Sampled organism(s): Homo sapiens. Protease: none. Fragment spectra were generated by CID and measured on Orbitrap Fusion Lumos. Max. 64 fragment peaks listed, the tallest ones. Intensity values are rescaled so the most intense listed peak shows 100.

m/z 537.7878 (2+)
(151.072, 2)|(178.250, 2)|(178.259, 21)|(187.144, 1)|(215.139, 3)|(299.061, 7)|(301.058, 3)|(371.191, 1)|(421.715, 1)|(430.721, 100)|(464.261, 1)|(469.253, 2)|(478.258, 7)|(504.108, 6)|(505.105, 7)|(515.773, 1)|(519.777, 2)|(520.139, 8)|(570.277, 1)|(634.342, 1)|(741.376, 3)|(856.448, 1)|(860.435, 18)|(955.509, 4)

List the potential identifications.
LTPEEKSAVT, probability 99%

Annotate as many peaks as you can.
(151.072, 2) unassigned|(178.250, 2) unassigned|(178.259, 21) unassigned|(187.144, 1) a(2)|(215.139, 3) b(2)|(299.061, 7) unassigned|(301.058, 3) unassigned|(371.191, 1) unassigned|(421.715, 1) y(8)-18^2|(430.721, 100) y(8)^2|(464.261, 1) unassigned|(469.253, 2) b(9)-18^2|(478.258, 7) b(9)^2|(504.108, 6) unassigned|(505.105, 7) unassigned|(515.773, 1) unassigned|(519.777, 2) unassigned|(520.139, 8) unassigned|(570.277, 1) b(5)|(634.342, 1) y(6)|(741.376, 3) unassigned|(856.448, 1) b(8)|(860.435, 18) y(8)|(955.509, 4) b(9)